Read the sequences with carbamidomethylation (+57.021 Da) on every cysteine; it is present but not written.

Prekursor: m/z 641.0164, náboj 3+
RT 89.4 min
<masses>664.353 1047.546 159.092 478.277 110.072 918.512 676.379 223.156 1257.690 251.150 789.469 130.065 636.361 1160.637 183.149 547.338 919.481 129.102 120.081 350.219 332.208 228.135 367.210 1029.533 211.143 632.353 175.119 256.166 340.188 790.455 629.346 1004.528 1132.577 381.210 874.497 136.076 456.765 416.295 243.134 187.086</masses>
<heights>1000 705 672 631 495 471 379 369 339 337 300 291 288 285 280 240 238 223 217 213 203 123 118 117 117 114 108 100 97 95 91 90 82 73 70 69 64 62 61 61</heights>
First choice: HLVQWPIEELEMLRK - almost certain, 99%
Mods: none
Calculated mass: 1920.0291 Da
Matched intensity: 84%
Annotated peaks:
imm H: 110.072
y1-H2O: 129.102
imm W: 159.092
int. PI-CO: 183.149
int. PI: 211.143
a2: 223.156
int. VQ: 228.135
int. IE: 243.134
b2: 251.150
b3-H2O: 332.208
int. PIE: 340.188
b3: 350.219
b6++: 381.210
y3: 416.295
b4: 478.277
y4: 547.338
y10++: 629.346
a5: 636.361
b5: 664.353
y5: 676.379
y6: 789.469
b7: 874.497
y7: 918.512
y8-H2O: 1029.533
y8: 1047.546
b9: 1132.577
y9: 1160.637
y10: 1257.690

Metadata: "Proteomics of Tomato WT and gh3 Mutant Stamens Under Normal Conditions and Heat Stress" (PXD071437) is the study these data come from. The biological material was derived from Solanum lycopersicum. Recorded for this sample: strain: Micro-Tom; material: stamens from 10 mm floral buds. Cleaved with trypsin. Acquired on Q Exactive.